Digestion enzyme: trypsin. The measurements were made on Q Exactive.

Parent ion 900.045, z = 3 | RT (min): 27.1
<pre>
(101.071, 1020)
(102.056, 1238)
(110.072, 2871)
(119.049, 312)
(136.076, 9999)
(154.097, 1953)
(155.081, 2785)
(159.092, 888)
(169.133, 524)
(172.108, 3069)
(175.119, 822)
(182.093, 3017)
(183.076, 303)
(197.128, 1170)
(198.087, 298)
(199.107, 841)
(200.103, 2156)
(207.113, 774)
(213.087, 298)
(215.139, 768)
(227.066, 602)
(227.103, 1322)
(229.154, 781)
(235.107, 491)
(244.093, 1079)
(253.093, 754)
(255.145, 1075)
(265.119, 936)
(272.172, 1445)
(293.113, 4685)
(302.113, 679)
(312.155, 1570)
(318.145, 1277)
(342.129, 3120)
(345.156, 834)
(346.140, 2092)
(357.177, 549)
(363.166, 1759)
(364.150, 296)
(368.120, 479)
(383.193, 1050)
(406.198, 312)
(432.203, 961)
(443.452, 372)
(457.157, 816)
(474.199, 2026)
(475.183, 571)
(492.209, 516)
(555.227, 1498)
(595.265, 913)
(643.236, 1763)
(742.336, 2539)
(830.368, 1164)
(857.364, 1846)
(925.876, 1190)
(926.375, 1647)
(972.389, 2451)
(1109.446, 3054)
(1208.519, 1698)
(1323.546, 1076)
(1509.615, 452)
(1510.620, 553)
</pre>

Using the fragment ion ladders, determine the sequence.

The neutral mass calculated from the precursor m/z 900.045 and charge 3+ is 2697.113 Da.

The y ladder begins at 19.018 (water plus a proton) and is read from the C-terminus:
y1 175.119: +156.101 = R
y2 272.172: +97.053 = P
y3 432.203: +160.031 = C(+57.02)
y4 595.265: +163.062 = Y
y5 742.336: +147.071 = F
y6 857.364: +115.028 = D
y7 972.389: +115.025 = D
y8 1109.446: +137.057 = H
y9 1208.519: +99.073 = V
y10 1323.546: +115.027 = D
y11 1509.615: +186.069 = W
Remainder from the last y ion to MH+: 1188.51 = a gap, not read here

b ladder, starting at 1.007 for a proton, read from the N-terminus:
b2 200.103: +199.096 = a gap consistent with A + Q
b3 363.166: +163.063 = Y
b4 492.209: +129.043 = E

From b 492.209, y 1509.615 and the neutral mass: 697.30 = a gap, not read here

These singly charged ions give only part of the sequence: <199.096>YE<697.30>WDVHDDFYC[Carbamidomethyl]PR.

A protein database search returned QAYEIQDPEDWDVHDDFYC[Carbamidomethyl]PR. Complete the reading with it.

Gap 199.096 -> QA (199.096)
Gap 697.30 -> IQDPED (697.292)
Its calculated mass is 2697.108 Da, and the precursor gives 2697.113.

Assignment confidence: very high
Marked peaks:
101.071 a1
102.056 immonium E
110.072 immonium H
136.076 immonium Y
159.092 immonium W
172.108 a2
175.119 y1
182.093 b2-H2O
183.076 b2-NH3
199.107 internal-PE-CO
200.103 b2
207.113 internal-AY-CO
213.087 internal-DP
227.103 internal-PE
235.107 internal-AY
244.093 internal-QD
253.093 internal-HD
255.145 y2-NH3
265.119 internal-YE-CO
272.172 y2
293.113 internal-YE
302.113 internal-DW
342.129 internal-DPE
345.156 b3-H2O
346.140 b3-NH3
357.177 internal-IQD
363.166 b3
364.150 internal-AYE
368.120 internal-HDD
406.198 internal-YEI
432.203 y3
457.157 internal-DPED
474.199 b4-H2O
475.183 b4-NH3
492.209 b4
555.227 y8(2+)
595.265 y4
643.236 internal-PEDWD
742.336 y5
830.368 b7-H2O
857.364 y6
925.876 y14(2+)
926.375 y14(2+) M+1
972.389 y7
1109.446 y8
1208.519 y9
1323.546 y10
1509.615 y11
1510.620 y11 M+1